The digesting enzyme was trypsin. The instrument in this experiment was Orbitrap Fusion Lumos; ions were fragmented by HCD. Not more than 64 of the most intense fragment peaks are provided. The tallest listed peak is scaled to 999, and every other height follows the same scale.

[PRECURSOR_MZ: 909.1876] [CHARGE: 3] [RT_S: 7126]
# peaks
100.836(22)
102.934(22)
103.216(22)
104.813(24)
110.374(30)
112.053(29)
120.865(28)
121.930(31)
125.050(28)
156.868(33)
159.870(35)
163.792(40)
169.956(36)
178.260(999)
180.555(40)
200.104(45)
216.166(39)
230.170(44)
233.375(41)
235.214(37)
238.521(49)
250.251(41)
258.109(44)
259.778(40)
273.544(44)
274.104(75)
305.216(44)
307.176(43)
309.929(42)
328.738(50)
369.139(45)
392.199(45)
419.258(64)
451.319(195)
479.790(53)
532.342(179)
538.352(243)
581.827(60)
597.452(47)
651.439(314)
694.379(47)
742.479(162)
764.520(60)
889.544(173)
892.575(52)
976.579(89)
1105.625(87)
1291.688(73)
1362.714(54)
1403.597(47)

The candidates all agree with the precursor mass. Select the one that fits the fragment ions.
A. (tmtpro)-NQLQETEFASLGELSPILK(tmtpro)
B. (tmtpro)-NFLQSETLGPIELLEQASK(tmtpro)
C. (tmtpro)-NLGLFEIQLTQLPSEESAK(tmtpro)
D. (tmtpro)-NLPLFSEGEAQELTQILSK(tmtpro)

Option: D; peptide: (tmtpro)-NLPLFSEGEAQELTQILSK(tmtpro).

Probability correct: 90%
Explained peaks:
651.44,y3
538.35,y2
451.32,y1
532.34,b2
889.54,b5
742.48,b4
976.58,b6
1105.63,b7
274.10,internal SEG
1291.69,b9
419.26,b1
764.52,y4
1362.71,b10
892.58,y5
200.10,internal AQ
258.11,internal QE
305.22,cleaved tag